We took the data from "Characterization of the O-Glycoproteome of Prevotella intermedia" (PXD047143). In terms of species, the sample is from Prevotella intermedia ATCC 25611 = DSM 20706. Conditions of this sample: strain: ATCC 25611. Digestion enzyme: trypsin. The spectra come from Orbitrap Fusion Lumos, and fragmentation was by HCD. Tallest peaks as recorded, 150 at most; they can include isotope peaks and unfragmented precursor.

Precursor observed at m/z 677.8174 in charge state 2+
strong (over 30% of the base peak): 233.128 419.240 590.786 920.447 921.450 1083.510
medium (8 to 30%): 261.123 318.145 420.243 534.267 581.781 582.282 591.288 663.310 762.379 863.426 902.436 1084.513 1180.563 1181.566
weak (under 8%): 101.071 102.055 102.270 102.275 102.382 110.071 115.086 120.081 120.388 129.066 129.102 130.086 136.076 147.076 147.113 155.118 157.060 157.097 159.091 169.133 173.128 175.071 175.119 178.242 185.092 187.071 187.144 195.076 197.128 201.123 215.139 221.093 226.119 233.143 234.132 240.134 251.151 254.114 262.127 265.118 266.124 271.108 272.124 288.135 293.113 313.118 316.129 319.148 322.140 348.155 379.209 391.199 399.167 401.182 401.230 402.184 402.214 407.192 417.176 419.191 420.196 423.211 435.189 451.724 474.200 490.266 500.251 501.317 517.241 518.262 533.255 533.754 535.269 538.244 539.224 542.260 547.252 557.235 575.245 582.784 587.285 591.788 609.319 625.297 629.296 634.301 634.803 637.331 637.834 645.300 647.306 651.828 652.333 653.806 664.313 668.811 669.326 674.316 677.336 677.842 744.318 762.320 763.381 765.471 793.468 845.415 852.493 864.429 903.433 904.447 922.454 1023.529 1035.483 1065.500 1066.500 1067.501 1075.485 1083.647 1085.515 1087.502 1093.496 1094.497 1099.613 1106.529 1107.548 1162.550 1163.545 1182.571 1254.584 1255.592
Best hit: SSPYGTVEDPFR
Chance of being right: 99%
Alternative assignments: none close
Calculated mass: 1353.6201 Da | Error: +0.1 ppm | Backbone bonds with an ion: 10 of 11 | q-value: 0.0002 | Order not fixed by the main ion series: P10-F11
Peak annotations: y8 at 920.447, y3 at 419.240, int. PY-CO at 233.128, y9 at 1083.510, y10^2 at 590.786, y8 13C at 921.450, y10^2 13C at 591.288, int. PY at 261.123, y5 at 663.310, y9 13C at 1084.513, y6 at 762.379, y7 at 863.426, y10 at 1180.563, y10-H2O^2 at 581.781, y3 13C at 420.243, int. PYG at 318.145, y4 at 534.267, y8-H2O at 902.436, y10 13C at 1181.566, y10-H2O^2 13C at 582.282, b3-H2O at 254.114, a2 at 147.076, y1 at 175.119, b2 at 175.071, y7 13C at 864.429, y6 13C at 763.381, Y immonium at 136.076, y5 13C at 664.313, y9-H2O at 1065.500, int. PYGT at 419.191, y8-H2O 13C at 903.433, y8 13C2 at 922.454, y10^2 13C2 at 591.788, y3-NH3 at 402.214, int. PY-CO 13C at 234.132, y9-H2O^2 at 533.255, y9-H2O 13C at 1066.500, b3 at 272.124, y9 13C2 at 1085.515, a4 at 407.192, F immonium at 120.081, int. PYGTV at 518.262, int. SP at 185.092, y4 13C at 535.269, E immonium at 102.055, int. SP-CO at 157.097, int. PY 13C at 262.127, int. PYGTVE at 647.306, y11^2 at 634.301, y9^2 at 542.260, y10-H2O at 1162.550, y9-H2O^2 13C at 533.754, precursor-H2O^2 at 668.811, y10 13C2 at 1182.571, y10-H2O^2 13C2 at 582.784, y8-H2O^2 at 451.724, int. YGT at 322.140, y10-H2O 13C at 1163.545, y5-H2O at 645.300, y4-NH3 at 517.241, int. PYG 13C at 319.148, y11-H2O^2 at 625.297, int. TV at 201.123, y11^2 13C at 634.803, y3-H2O at 401.230, b4 at 435.189, int. PYGT 13C at 420.196, int. SPY at 348.155, b6-H2O at 575.245, int. TV-CO at 173.128, y7-H2O at 845.415, y9-H2O 13C2 at 1067.501, y7-H2O^2 at 423.211, int. YG at 221.093, b7-H2O at 674.316, b4-H2O at 417.176, b2-H2O at 157.060, b5-H2O at 474.200